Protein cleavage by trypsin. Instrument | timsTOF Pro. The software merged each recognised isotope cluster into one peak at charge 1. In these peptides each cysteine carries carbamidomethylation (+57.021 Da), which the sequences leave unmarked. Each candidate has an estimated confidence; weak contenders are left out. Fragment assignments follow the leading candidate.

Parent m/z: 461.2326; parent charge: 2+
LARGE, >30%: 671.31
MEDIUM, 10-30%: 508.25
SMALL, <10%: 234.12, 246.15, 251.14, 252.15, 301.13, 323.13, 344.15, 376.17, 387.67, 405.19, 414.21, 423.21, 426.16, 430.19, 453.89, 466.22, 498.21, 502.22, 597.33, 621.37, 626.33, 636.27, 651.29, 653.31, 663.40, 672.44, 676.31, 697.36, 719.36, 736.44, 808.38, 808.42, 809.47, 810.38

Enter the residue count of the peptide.
Residues: 7.

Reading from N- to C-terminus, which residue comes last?
Arginine [R].

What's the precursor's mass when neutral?
Multiplying (m/z − 1.00728) by 2 gives a neutral mass of 920.451 Da.

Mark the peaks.
246.15 [y(2) +AR], 508.25 [y(4) +FN(deam)], 671.31 [y(5) +Y], 808.38 [y(6) +H], 414.21 [b(3) +LHY], 676.31 [b(5) +FN(deam)], 344.15 [y(3)-17], 301.13 [internal HY], 426.16 [internal YFN(deam)]

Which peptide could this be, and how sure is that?
LHYFN(deam)AR (probable)